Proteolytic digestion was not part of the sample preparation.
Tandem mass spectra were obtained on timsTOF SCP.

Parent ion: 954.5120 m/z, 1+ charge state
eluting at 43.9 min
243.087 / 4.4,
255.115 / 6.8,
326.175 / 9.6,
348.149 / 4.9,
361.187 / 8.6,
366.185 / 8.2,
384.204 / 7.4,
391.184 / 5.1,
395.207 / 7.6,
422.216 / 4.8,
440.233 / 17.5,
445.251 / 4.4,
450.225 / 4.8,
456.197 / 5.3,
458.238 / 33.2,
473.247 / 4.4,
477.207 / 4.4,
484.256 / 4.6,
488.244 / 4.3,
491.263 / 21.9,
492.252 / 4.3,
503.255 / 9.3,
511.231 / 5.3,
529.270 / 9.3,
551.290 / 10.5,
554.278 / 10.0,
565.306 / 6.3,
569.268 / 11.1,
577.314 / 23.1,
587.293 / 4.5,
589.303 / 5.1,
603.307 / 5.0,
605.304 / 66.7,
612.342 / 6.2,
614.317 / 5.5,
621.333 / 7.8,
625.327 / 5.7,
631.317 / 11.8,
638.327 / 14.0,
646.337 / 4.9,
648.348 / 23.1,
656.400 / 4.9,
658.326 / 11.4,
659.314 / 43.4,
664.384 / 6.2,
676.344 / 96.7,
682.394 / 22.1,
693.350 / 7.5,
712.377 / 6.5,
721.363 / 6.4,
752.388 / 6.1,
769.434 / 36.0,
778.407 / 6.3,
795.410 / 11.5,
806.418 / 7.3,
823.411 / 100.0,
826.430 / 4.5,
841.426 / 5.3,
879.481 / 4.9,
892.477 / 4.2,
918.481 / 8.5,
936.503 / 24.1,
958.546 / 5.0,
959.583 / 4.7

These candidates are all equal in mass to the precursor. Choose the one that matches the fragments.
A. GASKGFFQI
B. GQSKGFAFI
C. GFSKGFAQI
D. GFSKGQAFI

B, GQSKGFAFI.

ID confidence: 99%
Annotation: 366.185 -> internal-FAF, 440.233 -> b5-H2O, 458.238 -> b5, 577.314 -> a6, 587.293 -> b6-H2O, 605.304 -> b6, 648.348 -> a7, 658.326 -> b7-H2O, 659.314 -> b7-NH3, 676.344 -> b7, 682.394 -> y6, 752.388 -> y7-NH3, 769.434 -> y7, 795.410 -> a8, 823.411 -> b8, 879.481 -> y8-H2O, 936.503 -> precursor-H2O